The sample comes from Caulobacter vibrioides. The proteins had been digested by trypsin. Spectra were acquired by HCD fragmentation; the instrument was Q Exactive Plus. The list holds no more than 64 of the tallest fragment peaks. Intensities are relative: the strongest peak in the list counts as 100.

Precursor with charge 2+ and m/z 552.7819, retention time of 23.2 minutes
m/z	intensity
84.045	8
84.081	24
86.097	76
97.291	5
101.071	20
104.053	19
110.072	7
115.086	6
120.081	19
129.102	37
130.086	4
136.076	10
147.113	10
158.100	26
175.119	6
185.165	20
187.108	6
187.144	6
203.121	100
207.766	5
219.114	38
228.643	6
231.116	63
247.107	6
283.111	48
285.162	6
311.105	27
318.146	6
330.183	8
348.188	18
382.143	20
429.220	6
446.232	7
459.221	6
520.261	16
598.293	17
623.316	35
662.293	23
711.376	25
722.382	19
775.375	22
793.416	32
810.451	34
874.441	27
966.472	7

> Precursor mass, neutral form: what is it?
The m/z less the proton mass (1.00728), all multiplied by 2, is 1103.549 Da.

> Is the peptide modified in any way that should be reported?
Yes. To be listed: oxidation on M6.

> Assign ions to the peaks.
a2 = 203.121, Imm-L/I = 86.097, b2 = 231.116, y7-CH4SO = 810.451, y7 = 874.441, y6-CH4SO = 711.376, y5 = 662.293, y6 = 775.375, Imm-M = 104.053, y5-CH4SO = 598.293, Imm-E-H2O = 84.045, b3 = 330.183, y1 = 175.119, y7-NH3++ = 429.220

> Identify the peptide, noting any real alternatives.
* MVVIEM(+15.99)NPR - 99%